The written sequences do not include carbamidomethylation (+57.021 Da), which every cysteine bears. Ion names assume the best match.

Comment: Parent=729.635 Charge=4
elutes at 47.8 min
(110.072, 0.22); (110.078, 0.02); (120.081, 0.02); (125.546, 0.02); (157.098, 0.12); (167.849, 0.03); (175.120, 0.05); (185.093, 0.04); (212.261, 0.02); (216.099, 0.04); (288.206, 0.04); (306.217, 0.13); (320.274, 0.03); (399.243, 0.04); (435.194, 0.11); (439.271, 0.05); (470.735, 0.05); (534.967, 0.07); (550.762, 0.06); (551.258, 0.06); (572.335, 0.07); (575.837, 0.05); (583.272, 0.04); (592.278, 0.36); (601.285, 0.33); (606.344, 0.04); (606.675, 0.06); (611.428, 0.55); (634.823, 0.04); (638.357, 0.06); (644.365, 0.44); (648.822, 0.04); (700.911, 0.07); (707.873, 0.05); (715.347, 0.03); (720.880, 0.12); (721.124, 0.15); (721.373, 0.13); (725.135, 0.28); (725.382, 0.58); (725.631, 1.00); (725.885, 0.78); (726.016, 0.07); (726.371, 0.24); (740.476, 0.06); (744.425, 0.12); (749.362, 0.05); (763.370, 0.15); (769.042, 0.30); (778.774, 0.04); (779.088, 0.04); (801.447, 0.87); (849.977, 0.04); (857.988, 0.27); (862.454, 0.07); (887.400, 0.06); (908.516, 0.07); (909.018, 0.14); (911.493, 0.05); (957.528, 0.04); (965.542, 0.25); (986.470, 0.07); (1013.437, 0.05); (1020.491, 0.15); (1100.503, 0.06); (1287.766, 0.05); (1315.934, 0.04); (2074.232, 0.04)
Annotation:
m/z 110.072: imm(H)
m/z 120.081: imm(F)
m/z 157.098: a2
m/z 175.120: y1
m/z 185.093: b2
m/z 216.099: int. NT
m/z 288.206: y2
m/z 306.217: y5(2+)
m/z 435.194: b8-H2O(2+)
m/z 439.271: y7(2+)
m/z 550.762: b10(2+)
m/z 572.335: y15(3+)
m/z 575.837: y10(2+)
m/z 592.278: b11-H2O(2+)
m/z 601.285: b11(2+)
m/z 611.428: y5
m/z 644.365: y11(2+)
m/z 648.822: b12-H2O(2+)
m/z 700.911: y12(2+)
m/z 725.135: precursor-H2O(4+)
m/z 725.382: precursor-NH3(4+)
m/z 725.631: precursor-NH3(4+) isotope
m/z 725.885: precursor-NH3(4+) 2nd isotope
m/z 726.016: b20(3+)
m/z 740.476: y6
m/z 744.425: y13(2+)
m/z 749.362: b14-H2O(2+)
m/z 769.042: b21(3+)
m/z 801.447: y14(2+)
m/z 857.988: y15(2+)
m/z 887.400: b8
m/z 908.516: y16(2+)
m/z 909.018: y16(2+) isotope
m/z 965.542: y17(2+)
m/z 986.470: b9
m/z 1100.503: b10
Putative peptide: SPFN[Deamidated]HTTTVNTINSIHSSVHEPLLIR (high, 99%)
PTMs: deamidation on N4
Elemental formula: C128H203N37O41
Monoisotopic mass: 2914.4937 Da
Intensity explained: 79%
Neutral mass: 2914.511 Da
Order taken from the database: S1-P2, F3-T8, S17-V19, P22-L24

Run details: The sample under study is from Homo sapiens. The proteins were cleaved with trypsin. The fragmentation method was HCD.